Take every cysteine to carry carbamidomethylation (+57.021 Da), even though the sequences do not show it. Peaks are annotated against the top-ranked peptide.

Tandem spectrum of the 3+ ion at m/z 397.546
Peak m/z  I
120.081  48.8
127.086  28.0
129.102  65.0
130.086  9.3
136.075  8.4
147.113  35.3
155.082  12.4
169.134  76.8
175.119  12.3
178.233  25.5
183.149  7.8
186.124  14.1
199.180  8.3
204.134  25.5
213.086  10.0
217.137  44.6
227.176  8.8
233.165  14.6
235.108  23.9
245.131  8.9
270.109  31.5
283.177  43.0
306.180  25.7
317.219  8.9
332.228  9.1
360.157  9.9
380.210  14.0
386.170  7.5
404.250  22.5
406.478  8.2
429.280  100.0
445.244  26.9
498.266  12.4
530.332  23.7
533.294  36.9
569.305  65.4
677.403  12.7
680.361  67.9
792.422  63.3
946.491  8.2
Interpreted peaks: 147.113 (y1 +K), 332.228 (y3 +GK), 429.280 (y4 +P), 530.332 (y5 +T), 677.403 (y6 +F), 792.422 (y7 +N[+0.9840]), 445.244 (y8(2+) +P), 946.491 (y9 +G), 245.131 (b2 +IM), 129.102 (y1-H2O), 130.086 (y1-NH3), 217.137 (a2), 270.109 (int. GPN[+0.9840]), 283.177 (int. PGK), 360.157 (int. PN[+0.9840]F), 120.081 (imm. F)
Proposed sequence: IMGPN[+0.9840]FTPGKK, probability 0.99
Modifications: deamidation on N5
Elemental formula: C54H87N13O15S
Bond coverage: 8 of 10
Measured neutral mass: 1189.616 Da

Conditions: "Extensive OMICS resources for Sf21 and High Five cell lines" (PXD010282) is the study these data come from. Species listed for the study: Spodoptera frugiperda and Trichoplusia ni. Conditions of this sample: strain: High Five; material: cells; extract: tryptic peptides, high pH reversed-phase prefractionated; method: MaxQuant Andromeda peak list, HCD FTMS. Enzyme used for proteolysis: trypsin. Fragment peaks have been charge-reduced to 1+ wherever their charge could be determined.